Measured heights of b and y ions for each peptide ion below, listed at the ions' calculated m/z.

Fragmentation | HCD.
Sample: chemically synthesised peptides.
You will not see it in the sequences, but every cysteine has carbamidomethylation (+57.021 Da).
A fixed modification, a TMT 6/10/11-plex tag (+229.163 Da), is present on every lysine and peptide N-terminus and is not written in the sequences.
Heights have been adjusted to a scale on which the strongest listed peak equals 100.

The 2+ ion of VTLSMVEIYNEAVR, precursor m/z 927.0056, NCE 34
- 175.119|46 [y(1)]
- 329.239|100 [b(1)]
- 345.224|31 [y(3)]
- 430.286|54 [b(2)]
- 543.370|38 [b(3)]
- 630.402|31 [b(4)]
- 751.373|15 [y(6)]
- 761.443|23 [b(5)]
- 860.511|23 [b(6)]
- 864.457|23 [y(7)]
- 989.554|38 [b(7)]
- 993.500|15 [y(8)]
- 1092.568|15 [y(9)]
- 1102.638|15 [b(8)]
- 1223.609|8 [y(10)]
- 1310.641|23 [y(11)]
- 1423.725|8 [y(12)]
- 1524.773|15 [y(13)]

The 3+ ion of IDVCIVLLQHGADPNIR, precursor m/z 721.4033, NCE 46
- 175.119|16 [y(1)]
- 288.203|4 [y(2)]
- 343.254|8 [b(1)]
- 402.246|1 [y(3)]
- 440.225|2 [y(8)++]
- 458.281|41 [b(2)]
- 499.299|100 [y(4)]
- 557.350|27 [b(3)]
- 685.363|3 [y(6)]
- 717.380|64 [b(4)]
- 742.384|8 [y(7)]
- 830.464|34 [b(5)]
- 832.456|3 [b(13)++]
- 879.443|4 [y(8)]
- 929.533|18 [b(6)]
- 1007.502|1 [y(9)]
- 1042.617|4 [b(7)]

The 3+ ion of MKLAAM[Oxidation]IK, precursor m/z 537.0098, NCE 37
- 359.738|34 [b(2)++]
- 361.211|15 [b(1)]
- 376.276|52 [y(1)]
- 416.280|52 [b(3)++]
- 451.799|100 [b(4)++]
- 487.317|66 [b(5)++]
- 489.360|29 [y(2)]
- 560.835|18 [b(6)++]
- 617.377|7 [b(7)++]
- 624.909|5 [y(7)++]
- 636.395|5 [y(3)]
- 707.432|10 [y(4)]
- 778.469|7 [y(5)]
- 831.553|5 [b(3)]
- 891.553|1 [y(6)]
- 902.590|8 [b(4)]
- 973.627|8 [b(5)]
- 1120.662|1 [b(6)]

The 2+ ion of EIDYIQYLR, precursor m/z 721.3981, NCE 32
- 175.119|58 [y(1)]
- 288.203|3 [y(2)]
- 359.213|44 [b(1)]
- 451.266|7 [y(3)]
- 472.297|16 [b(2)]
- 579.325|7 [y(4)]
- 587.324|100 [b(3)]
- 692.409|7 [y(5)]
- 750.387|61 [b(4)]
- 855.472|99 [y(6)]
- 863.471|45 [b(5)]
- 970.499|26 [y(7)]
- 991.530|64 [b(6)]
- 1083.583|39 [y(8)]
- 1154.593|30 [b(7)]
- 1267.677|21 [b(8)]

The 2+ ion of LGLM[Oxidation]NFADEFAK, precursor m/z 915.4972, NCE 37
- 343.254|82 [b(1)]
- 376.276|100 [y(1)]
- 400.276|87 [b(2)]
- 447.313|64 [y(2)]
- 513.360|77 [b(3)]
- 594.381|51 [y(3)]
- 660.395|8 [b(4)]
- 723.424|79 [y(4)]
- 774.438|8 [b(5)]
- 838.451|31 [y(5)]
- 909.488|31 [y(6)]
- 921.507|5 [b(6)]
- 992.544|3 [b(7)]
- 1056.556|15 [y(7)]
- 1107.571|5 [b(8)]
- 1170.599|15 [y(8)]
- 1236.613|5 [b(9)]

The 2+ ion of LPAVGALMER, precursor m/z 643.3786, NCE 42
- 175.119|49 [y(1)]
- 304.162|5 [y(2)]
- 343.254|57 [b(1)]
- 435.202|4 [y(3)]
- 440.307|3 [b(2)]
- 472.255|2 [y(9)++]
- 511.344|15 [b(3)]
- 548.286|5 [y(4)]
- 610.413|6 [b(4)]
- 619.323|4 [y(5)]
- 667.434|21 [b(5)]
- 676.345|14 [y(6)]
- 738.471|26 [b(6)]
- 775.413|10 [y(7)]
- 846.450|11 [y(8)]
- 851.555|9 [b(7)]
- 943.503|100 [y(9)]
- 982.596|2 [b(8)]

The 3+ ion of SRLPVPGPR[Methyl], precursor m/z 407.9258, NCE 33
- 172.108|3 [y(3)++]
- 189.135|11 [y(1)]
- 220.634|13 [y(4)++]
- 237.155|45 [b(2)++]
- 286.187|4 [y(2)]
- 293.697|5 [b(3)++]
- 317.202|70 [b(1)]
- 342.224|9 [b(4)++]
- 343.209|8 [y(3)]
- 391.758|19 [b(5)++]
- 440.262|100 [y(4)]
- 453.288|45 [y(8)++]
- 468.795|41 [b(7)++]
- 473.303|2 [b(2)]
- 517.321|3 [b(8)++]
- 539.330|100 [y(5)]
- 636.383|21 [y(6)]
- 749.467|5 [y(7)]
- 782.509|4 [b(5)]
- 936.583|1 [b(7)]

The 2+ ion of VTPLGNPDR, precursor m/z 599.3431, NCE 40
- 175.119|100 [y(1)]
- 290.146|2 [y(2)]
- 329.239|54 [b(1)]
- 384.704|1 [y(7)++]
- 387.199|17 [y(3)]
- 430.286|47 [b(2)]
- 501.242|2 [y(4)]
- 558.263|7 [y(5)]
- 640.423|10 [b(4)]
- 671.347|4 [y(6)]
- 697.445|15 [b(5)]
- 768.400|27 [y(7)]
- 811.488|15 [b(6)]
- 869.448|15 [y(8)]
- 1023.567|6 [b(8)]

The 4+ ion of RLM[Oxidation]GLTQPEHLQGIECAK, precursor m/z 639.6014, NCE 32
- 304.175|7 [y(3)++]
- 376.276|32 [y(1)]
- 447.313|36 [y(2)]
- 470.257|100 [b(10)+++]
- 507.952|29 [b(11)+++]
- 517.779|7 [y(7)++]
- 523.305|36 [b(7)++]
- 550.638|54 [b(12)+++]
- 569.645|79 [b(13)+++]
- 574.321|7 [y(8)++]
- 607.344|82 [y(3)]
- 636.353|96 [b(9)++]
- 642.850|11 [y(9)++]
- 650.354|25 [b(15)+++]
- 703.698|7 [b(16)+++]
- 704.882|43 [b(10)++]
- 736.386|86 [y(4)]
- 755.898|4 [y(11)++]
- 761.424|14 [b(11)++]
- 825.453|4 [b(12)++]
- 849.470|18 [y(5)]
- 853.964|7 [b(13)++]
- 906.492|75 [y(6)]
- 1034.550|32 [y(7)]
- 1045.603|4 [b(7)]
- 1147.634|11 [y(8)]
- 1271.698|4 [b(9)]

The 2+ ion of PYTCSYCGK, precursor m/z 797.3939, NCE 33
- 376.276|61 [y(1)]
- 433.297|83 [y(2)]
- 490.286|99 [b(2)]
- 591.334|66 [b(3)]
- 593.328|100 [y(3)]
- 751.365|40 [b(4)]
- 756.391|48 [y(4)]
- 838.397|41 [b(5)]
- 843.423|64 [y(5)]
- 1001.460|23 [b(6)]
- 1003.454|68 [y(6)]
- 1104.502|69 [y(7)]
- 1161.491|15 [b(7)]
- 1267.565|18 [y(8)]